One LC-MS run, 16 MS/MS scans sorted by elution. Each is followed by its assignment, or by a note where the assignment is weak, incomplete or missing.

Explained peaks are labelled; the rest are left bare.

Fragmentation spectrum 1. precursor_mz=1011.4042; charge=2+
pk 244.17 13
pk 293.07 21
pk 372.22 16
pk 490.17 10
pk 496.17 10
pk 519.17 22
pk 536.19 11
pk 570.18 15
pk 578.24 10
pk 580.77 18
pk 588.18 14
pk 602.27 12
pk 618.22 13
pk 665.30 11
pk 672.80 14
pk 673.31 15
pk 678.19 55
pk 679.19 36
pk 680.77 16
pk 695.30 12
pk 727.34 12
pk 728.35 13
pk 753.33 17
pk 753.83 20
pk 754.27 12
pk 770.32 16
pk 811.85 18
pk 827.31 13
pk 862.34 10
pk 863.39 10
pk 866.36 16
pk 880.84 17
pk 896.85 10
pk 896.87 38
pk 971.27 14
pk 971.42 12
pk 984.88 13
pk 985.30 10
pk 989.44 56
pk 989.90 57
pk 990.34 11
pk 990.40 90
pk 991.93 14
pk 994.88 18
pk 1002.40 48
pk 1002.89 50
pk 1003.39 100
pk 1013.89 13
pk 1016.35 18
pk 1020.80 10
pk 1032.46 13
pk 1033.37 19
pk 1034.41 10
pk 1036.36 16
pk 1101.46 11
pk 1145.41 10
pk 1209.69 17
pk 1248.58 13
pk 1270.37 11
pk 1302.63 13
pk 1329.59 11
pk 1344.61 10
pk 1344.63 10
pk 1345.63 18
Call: none found

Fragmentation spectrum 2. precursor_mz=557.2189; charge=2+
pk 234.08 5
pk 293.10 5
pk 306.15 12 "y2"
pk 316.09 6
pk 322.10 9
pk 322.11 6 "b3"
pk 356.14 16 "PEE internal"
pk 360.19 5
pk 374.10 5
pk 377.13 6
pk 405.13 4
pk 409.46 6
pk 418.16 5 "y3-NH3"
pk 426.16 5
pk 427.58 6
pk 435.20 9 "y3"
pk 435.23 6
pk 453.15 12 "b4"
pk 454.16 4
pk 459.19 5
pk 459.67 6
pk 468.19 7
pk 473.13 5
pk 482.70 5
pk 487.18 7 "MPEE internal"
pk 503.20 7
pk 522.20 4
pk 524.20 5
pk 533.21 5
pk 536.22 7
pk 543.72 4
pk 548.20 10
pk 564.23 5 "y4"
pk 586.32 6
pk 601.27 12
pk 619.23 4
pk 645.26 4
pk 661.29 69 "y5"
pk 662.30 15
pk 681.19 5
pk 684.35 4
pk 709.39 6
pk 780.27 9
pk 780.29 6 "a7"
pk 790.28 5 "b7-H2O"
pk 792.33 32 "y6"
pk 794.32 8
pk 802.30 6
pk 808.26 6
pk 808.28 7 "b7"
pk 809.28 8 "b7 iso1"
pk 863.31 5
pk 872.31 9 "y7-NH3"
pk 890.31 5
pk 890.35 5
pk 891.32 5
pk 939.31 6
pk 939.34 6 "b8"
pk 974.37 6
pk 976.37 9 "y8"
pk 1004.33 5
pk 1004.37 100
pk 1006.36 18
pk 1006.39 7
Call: HSD(-18.01)MPEEMR
Probability: 0.55
Next best: HS(-18.01)DMPEEMR - 0.30
Positional isomers that this scan does not fully resolve.

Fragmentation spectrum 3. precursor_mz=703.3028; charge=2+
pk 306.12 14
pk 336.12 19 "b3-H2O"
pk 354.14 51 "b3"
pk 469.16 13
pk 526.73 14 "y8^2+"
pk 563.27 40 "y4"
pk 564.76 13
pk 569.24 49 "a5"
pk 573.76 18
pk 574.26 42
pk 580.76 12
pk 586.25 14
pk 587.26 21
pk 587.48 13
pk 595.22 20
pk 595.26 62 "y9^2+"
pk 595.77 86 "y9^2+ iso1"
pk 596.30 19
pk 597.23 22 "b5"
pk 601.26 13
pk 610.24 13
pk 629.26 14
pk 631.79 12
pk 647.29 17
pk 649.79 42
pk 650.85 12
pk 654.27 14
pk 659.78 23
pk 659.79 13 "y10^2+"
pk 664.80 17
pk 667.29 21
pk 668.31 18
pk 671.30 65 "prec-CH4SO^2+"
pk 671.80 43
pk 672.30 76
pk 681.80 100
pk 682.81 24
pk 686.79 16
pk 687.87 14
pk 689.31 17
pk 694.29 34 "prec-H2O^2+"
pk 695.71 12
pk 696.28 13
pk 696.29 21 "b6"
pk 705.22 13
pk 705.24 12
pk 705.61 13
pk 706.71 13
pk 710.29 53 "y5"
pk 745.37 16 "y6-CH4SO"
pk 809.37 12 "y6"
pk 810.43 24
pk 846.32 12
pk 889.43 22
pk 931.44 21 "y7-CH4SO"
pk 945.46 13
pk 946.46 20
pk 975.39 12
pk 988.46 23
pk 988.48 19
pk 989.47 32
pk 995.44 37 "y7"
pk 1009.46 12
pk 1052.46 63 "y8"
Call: SEHGWVM(+15.99)C(+57.02)GK(+43.01)R
Probability: 0.90
Next best: -

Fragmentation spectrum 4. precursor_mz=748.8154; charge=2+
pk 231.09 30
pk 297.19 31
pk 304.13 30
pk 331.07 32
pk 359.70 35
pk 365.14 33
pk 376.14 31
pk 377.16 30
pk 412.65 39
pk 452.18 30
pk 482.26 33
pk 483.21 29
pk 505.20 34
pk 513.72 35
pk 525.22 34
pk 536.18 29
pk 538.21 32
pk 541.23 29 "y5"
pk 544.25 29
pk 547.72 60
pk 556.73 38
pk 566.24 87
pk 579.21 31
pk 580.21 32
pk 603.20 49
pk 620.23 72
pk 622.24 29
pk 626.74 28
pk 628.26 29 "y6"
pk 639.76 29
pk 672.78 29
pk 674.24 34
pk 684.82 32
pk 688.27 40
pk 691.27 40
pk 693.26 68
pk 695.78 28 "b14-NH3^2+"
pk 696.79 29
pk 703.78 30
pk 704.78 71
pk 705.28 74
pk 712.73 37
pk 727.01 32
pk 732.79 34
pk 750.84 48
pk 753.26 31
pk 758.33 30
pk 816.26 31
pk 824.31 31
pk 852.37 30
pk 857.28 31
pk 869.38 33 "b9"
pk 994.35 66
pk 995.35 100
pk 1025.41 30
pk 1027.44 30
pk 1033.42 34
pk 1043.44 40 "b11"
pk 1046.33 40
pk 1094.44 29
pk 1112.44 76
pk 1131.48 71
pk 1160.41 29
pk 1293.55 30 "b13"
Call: WTGHGGSVSSSSYNA
Probability: 0.70
Next best: -

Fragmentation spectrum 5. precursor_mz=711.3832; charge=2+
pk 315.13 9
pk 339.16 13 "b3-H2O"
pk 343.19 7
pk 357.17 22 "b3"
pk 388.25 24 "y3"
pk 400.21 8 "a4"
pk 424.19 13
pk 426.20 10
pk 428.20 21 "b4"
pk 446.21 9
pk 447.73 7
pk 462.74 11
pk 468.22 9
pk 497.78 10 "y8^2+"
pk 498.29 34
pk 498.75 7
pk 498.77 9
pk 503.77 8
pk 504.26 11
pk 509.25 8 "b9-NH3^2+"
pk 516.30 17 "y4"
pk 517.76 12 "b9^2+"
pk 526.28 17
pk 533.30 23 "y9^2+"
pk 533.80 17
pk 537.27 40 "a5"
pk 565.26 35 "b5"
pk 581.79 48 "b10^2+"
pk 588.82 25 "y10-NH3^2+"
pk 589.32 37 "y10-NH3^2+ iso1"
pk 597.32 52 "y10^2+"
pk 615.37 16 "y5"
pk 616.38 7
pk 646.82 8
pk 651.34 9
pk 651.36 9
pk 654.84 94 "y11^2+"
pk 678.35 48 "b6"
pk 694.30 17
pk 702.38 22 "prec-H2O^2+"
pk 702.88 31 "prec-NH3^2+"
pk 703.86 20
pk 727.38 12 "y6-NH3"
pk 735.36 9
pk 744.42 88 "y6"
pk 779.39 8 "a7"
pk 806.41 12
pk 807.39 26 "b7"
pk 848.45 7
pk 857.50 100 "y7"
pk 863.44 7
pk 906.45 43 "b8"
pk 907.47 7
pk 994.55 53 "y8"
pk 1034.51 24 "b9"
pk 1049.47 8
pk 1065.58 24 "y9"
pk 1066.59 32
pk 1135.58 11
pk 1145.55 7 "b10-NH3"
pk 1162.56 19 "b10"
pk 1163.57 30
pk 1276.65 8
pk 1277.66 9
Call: LN(+0.98)QAHLEVQQLK
Probability: 0.50
Next best: LN(+0.98)QAHIEVQQLK - 0.50
I/L variants: identical fragment masses.

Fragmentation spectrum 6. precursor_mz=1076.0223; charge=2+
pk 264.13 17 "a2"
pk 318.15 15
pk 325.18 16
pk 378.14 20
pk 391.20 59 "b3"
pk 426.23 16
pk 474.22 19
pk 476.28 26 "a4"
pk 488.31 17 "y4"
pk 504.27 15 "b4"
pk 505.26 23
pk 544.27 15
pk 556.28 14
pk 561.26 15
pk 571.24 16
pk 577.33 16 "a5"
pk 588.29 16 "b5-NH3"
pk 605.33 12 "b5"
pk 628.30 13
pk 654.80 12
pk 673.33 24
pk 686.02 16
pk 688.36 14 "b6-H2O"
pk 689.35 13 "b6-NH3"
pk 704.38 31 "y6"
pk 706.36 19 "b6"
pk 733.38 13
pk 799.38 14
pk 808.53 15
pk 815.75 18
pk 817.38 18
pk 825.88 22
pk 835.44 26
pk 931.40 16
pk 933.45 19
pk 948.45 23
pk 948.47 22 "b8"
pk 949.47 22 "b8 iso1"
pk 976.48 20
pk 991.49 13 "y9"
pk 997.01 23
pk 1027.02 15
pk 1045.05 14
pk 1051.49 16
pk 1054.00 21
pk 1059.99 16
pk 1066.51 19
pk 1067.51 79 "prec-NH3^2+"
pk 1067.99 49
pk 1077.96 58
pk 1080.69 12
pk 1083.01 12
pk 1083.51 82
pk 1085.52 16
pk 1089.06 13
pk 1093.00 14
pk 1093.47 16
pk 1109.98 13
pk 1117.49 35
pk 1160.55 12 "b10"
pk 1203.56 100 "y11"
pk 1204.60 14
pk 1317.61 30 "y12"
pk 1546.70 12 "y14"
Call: QYVLTTQNPN(+0.98)GTESEITVR
Probability: 0.80
Next best: -

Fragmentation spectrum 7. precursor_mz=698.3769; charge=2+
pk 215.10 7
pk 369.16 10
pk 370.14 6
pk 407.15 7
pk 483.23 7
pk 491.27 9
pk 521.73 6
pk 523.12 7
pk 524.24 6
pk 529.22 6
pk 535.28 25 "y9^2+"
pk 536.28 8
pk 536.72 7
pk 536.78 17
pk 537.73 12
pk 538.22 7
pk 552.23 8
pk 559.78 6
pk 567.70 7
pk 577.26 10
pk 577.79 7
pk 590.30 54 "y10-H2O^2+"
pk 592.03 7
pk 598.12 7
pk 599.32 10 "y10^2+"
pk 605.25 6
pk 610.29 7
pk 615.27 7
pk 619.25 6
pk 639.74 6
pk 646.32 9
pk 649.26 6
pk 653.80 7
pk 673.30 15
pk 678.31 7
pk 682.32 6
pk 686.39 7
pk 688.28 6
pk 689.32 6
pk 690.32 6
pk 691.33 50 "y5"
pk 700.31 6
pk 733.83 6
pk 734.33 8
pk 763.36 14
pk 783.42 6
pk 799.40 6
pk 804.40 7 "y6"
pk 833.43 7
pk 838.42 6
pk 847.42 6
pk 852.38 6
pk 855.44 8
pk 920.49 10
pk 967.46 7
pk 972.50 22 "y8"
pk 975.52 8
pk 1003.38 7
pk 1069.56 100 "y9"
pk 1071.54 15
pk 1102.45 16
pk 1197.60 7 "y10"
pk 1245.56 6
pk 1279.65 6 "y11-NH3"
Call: VVQPPALWQTEK
Probability: 0.80
Next best: -

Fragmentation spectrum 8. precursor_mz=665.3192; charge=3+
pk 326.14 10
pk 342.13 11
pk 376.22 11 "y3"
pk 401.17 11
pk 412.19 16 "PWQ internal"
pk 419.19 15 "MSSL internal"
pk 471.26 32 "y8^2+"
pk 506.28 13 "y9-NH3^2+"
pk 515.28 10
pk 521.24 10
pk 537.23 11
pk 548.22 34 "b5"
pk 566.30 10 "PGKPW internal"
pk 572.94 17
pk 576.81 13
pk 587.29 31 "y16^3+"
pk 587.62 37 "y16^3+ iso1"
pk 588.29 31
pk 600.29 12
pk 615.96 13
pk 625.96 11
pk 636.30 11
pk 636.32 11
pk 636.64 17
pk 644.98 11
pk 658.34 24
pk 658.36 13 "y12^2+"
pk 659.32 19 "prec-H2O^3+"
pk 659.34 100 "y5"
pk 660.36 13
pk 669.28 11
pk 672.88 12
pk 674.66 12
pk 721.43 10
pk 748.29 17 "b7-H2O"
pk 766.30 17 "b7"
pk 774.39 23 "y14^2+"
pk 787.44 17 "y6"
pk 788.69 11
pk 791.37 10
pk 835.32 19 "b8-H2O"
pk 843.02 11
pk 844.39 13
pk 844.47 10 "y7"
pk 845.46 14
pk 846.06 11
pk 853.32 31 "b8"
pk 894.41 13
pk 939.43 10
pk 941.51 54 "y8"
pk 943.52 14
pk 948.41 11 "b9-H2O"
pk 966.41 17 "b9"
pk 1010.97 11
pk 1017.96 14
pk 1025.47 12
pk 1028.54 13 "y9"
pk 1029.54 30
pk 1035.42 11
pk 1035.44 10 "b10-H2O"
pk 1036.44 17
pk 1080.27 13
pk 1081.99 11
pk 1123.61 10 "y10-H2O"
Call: SFT(-18.01)ETMSSLSPGKPWQTK
Probability: 0.35
Next best: S(-18.01)FTETMSSLSPGKPWQTK - 0.25; SFTE(-18.01)TMSSLSPGKPWQTK - 0.20
Positional isomers that this scan does not fully resolve.

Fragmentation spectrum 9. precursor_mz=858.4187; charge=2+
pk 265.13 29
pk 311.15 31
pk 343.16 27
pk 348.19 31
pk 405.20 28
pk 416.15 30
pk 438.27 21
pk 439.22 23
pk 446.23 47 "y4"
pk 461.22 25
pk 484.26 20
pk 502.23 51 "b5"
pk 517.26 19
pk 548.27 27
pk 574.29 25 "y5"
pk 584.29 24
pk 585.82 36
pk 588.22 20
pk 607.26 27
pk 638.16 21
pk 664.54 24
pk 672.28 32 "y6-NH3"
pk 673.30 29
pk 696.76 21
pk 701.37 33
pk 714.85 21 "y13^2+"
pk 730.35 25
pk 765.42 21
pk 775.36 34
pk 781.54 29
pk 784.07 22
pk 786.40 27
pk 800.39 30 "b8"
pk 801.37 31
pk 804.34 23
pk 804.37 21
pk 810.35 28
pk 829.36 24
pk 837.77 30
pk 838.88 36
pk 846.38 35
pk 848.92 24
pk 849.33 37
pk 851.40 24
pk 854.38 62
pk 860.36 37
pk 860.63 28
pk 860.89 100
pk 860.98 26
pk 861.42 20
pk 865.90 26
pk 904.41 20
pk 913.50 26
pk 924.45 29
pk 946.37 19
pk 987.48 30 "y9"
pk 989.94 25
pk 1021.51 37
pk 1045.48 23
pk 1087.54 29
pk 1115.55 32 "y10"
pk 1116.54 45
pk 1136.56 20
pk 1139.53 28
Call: VMGVDVQALNN(+0.98)QVGDR
Probability: 0.30
Next best: VMGVDVQALN(+0.98)NQVGDR - 0.15
Positional isomers that this scan does not fully resolve.

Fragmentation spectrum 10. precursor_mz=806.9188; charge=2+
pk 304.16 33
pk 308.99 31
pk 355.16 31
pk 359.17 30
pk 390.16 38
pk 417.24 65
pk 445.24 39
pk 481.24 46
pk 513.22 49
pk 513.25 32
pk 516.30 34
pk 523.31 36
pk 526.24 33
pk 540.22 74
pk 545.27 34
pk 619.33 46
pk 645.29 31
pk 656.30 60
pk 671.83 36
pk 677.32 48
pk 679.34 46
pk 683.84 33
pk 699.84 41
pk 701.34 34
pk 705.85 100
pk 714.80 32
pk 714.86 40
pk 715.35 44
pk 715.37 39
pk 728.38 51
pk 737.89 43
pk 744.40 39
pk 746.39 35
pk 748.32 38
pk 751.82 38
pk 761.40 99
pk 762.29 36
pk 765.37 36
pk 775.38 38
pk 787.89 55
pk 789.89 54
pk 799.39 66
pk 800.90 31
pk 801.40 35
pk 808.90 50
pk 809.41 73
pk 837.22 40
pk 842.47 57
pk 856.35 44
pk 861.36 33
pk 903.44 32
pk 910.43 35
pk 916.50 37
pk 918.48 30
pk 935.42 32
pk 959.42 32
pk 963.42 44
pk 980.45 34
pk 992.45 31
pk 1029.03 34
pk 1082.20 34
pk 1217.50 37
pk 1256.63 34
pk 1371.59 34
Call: unknown

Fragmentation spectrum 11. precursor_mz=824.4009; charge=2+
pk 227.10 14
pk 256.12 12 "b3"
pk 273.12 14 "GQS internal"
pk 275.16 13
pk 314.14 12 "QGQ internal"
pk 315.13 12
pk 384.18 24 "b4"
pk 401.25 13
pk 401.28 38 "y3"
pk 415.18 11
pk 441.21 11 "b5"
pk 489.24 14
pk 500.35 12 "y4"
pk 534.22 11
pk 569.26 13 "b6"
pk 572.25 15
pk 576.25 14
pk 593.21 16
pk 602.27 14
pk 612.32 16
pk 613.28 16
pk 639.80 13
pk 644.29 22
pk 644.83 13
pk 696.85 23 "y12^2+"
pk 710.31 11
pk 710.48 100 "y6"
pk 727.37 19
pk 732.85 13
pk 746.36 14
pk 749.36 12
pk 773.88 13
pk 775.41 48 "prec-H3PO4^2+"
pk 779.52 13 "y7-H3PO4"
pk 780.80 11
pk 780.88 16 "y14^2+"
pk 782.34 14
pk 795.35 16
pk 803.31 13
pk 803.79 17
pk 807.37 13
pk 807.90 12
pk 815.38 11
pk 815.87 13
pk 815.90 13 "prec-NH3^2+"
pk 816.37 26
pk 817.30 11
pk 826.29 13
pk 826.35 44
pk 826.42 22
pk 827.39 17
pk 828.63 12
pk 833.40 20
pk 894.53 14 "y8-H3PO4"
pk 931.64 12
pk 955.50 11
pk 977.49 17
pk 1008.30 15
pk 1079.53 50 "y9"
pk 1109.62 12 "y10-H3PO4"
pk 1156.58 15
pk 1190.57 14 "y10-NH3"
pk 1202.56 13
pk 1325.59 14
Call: SPAQGQSDS(+79.97)PIVLLR
Probability: 0.95
Next best: -

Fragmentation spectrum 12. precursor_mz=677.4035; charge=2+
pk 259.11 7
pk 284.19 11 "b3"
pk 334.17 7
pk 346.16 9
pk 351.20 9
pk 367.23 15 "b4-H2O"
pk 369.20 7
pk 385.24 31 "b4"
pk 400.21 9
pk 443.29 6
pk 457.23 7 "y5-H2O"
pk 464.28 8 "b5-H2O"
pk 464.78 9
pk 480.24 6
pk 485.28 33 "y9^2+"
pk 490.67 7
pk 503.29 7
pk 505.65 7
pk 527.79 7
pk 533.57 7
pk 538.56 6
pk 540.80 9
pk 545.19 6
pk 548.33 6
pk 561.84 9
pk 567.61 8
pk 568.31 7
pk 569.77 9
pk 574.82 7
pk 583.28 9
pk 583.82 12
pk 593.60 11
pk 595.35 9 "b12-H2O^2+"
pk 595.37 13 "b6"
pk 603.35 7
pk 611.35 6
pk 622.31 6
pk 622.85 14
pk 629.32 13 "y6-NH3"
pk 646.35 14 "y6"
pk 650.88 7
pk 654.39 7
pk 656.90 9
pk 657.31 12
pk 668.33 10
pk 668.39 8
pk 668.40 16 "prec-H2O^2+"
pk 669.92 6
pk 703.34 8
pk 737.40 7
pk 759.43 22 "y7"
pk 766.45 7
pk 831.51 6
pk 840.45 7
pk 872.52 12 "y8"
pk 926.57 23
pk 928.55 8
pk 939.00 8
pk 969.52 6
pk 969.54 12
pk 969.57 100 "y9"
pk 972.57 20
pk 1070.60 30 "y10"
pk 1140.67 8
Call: GLLTPIIK(+43.01)DAAAK
Probability: 0.30
Next best: GLLTPIIKDAAAK(+43.01) - 0.10
Positional isomers that this scan does not fully resolve.

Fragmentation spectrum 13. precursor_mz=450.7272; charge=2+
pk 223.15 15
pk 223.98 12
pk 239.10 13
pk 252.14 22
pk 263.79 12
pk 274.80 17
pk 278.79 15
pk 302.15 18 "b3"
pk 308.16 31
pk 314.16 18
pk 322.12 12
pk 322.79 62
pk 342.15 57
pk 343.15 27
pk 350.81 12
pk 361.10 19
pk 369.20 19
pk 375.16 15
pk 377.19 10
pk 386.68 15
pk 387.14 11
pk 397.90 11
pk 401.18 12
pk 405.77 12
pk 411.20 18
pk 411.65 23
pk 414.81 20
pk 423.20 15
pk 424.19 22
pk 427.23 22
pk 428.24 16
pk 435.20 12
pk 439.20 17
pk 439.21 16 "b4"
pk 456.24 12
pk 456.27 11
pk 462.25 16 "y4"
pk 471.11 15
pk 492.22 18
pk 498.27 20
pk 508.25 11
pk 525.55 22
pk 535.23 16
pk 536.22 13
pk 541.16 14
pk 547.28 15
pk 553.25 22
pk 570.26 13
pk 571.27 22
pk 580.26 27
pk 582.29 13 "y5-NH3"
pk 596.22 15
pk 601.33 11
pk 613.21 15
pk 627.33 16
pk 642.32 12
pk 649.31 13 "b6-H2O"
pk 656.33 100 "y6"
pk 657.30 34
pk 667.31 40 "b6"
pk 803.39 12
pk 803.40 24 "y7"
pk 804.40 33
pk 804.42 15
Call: PFGHLDSK
Probability: 0.95
Next best: -

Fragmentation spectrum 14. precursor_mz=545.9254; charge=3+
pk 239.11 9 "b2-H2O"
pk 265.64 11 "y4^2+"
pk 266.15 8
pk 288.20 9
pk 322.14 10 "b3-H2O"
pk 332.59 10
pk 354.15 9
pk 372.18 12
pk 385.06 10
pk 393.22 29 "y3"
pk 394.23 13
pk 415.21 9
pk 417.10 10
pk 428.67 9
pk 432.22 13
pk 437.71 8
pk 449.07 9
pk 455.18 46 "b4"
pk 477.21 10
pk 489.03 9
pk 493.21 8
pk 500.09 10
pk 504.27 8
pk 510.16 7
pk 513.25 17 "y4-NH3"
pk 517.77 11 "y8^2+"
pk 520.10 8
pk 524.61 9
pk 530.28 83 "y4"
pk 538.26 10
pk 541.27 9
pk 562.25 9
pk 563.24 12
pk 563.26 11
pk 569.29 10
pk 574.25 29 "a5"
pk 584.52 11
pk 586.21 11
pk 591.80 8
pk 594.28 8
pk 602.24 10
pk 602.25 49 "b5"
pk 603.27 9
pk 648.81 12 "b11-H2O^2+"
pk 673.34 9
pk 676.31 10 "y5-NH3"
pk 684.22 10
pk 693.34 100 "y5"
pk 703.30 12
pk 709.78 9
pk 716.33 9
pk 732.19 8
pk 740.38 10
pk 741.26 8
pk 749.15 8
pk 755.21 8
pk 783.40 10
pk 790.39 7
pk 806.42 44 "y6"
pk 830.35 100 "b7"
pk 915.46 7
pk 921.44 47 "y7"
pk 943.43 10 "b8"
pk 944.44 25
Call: QQT(-18.01)DFLDIYHAFR
Probability: 0.80
Next best: -

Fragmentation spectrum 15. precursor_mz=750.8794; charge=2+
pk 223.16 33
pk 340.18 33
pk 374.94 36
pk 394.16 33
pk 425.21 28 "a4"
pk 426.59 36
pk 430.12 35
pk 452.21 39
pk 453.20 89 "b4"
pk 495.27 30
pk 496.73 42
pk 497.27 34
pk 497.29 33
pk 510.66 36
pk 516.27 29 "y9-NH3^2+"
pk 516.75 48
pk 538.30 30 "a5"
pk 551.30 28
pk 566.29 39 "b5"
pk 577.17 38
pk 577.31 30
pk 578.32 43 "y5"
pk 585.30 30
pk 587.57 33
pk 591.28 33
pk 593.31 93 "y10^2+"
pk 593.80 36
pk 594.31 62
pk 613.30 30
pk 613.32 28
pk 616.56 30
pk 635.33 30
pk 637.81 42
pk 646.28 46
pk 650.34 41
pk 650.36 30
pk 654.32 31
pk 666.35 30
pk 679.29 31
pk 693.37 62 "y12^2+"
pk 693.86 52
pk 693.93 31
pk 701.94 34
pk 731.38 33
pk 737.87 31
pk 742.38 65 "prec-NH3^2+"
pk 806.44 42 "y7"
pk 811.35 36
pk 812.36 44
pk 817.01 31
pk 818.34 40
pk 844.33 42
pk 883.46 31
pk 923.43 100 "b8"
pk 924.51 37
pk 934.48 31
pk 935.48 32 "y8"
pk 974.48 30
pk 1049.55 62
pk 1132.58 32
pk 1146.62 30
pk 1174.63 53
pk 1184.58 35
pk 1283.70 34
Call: DSLHLEDLFIGNK
Probability: 0.99
Next best: -

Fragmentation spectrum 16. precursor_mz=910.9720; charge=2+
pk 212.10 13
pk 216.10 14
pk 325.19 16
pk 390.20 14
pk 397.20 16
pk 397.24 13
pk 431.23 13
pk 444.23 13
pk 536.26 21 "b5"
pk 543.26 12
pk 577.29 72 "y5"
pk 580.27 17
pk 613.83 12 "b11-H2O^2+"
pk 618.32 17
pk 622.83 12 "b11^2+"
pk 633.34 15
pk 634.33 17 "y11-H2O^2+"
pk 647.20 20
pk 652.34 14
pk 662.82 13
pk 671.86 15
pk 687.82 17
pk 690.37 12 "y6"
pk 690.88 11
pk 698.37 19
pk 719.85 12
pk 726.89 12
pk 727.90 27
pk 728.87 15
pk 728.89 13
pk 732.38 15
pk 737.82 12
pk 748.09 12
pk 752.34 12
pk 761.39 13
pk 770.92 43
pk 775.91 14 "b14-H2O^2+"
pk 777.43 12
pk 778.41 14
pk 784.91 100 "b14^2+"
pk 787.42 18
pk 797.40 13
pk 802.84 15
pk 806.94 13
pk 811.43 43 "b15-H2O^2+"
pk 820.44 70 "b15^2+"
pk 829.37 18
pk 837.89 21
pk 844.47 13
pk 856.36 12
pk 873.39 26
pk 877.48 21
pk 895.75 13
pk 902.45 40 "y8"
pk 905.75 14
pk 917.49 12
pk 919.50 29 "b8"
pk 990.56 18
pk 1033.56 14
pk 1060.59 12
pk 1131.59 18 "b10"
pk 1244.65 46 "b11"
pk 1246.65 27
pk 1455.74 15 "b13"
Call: TSLSFLNRPDLPNLAY
Probability: 0.35
Next best: -

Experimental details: Conditions of this sample: organism: Macaca fascicularis; material: sperm. Protease: trypsin. For these measurements the instrument was timsTOF Pro.